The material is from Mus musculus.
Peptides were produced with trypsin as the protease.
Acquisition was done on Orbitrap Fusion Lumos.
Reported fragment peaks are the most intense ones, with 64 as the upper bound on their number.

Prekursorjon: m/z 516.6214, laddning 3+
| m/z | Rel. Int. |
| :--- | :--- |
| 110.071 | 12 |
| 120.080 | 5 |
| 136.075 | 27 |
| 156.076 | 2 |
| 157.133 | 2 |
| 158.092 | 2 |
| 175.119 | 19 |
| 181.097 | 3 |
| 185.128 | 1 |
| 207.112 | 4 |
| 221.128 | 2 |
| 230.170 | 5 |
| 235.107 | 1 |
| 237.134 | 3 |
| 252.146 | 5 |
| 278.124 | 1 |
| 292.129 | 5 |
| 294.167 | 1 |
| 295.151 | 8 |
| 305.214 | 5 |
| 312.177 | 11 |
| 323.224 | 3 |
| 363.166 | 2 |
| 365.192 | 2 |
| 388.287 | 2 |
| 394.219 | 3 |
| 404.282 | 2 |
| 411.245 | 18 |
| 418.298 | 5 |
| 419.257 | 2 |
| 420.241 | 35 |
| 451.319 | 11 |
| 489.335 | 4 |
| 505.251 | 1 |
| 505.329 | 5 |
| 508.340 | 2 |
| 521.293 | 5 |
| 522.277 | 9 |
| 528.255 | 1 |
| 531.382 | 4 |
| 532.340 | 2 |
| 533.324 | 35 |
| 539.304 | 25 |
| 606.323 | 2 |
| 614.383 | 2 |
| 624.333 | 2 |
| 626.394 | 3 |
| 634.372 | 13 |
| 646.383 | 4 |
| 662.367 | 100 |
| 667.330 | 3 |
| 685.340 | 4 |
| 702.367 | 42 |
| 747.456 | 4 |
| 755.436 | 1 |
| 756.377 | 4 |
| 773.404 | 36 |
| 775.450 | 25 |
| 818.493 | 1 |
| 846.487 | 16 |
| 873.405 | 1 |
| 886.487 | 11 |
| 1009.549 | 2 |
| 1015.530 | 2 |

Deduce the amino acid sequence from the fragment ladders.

The 3+ precursor ion, m/z 516.6214, has neutral mass 1546.842 Da.

Series: y; read from: C-terminus; start: water plus a proton (19.018):
y1 175.119: +156.101 = R
y2 312.177: +137.058 = H
y3 411.245: +99.068 = V
y4 539.304: +128.059 = Q
y5 702.367: +163.063 = Y
y6 773.404: +71.037 = A
y7 886.487: +113.083 = L/I
y8 1015.530: +129.043 = E
Between the last y ion and the whole peptide (MH+): 532.32 = a gap that may be D + L/I, or E + V, or M + P, after taking off the terminal +304.21 (this step gives no order)

b series, read from the N-terminus, starting from a proton (1.007):
b1 420.241: +419.234 = D with the terminal +304.21
b2 533.324: +113.083 = L/I
b3 662.367: +129.043 = E
b4 775.450: +113.083 = L/I
b5 846.487: +71.037 = A
b6 1009.549: +163.062 = Y

The assignment is [TMTpro]-DLELAYQVHR, and calculation gives its mass as 1546.843 Da. The steps do not tell L from I, so the letters chosen there are not shown by the ladders.

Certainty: very high
Peak assignments: 110.071 H immonium, 136.075 Y immonium, 157.133 internal-LA-CO, 158.092 y1-NH3, 175.119 y1, 185.128 internal-LA, 207.112 internal-AY-CO, 235.107 internal-AY, 237.134 internal-VH, 292.129 internal-YQ, 294.167 y2-H2O, 295.151 y2-NH3, 305.214 intact tag, 312.177 y2, 363.166 internal-AYQ, 365.192 internal-QVH, 394.219 y3-NH3, 411.245 y3, 420.241 b1, 505.329 a2, 521.293 y4-H2O, 522.277 y4-NH3, 528.255 internal-YQVH, 533.324 b2, 539.304 y4, 634.372 a3, 662.367 b3, 685.340 y5-NH3, 702.367 y5, 747.456 a4, 756.377 y6-NH3, 773.404 y6, 775.450 b4, 818.493 a5, 846.487 b5, 886.487 y7, 1009.549 b6, 1015.530 y8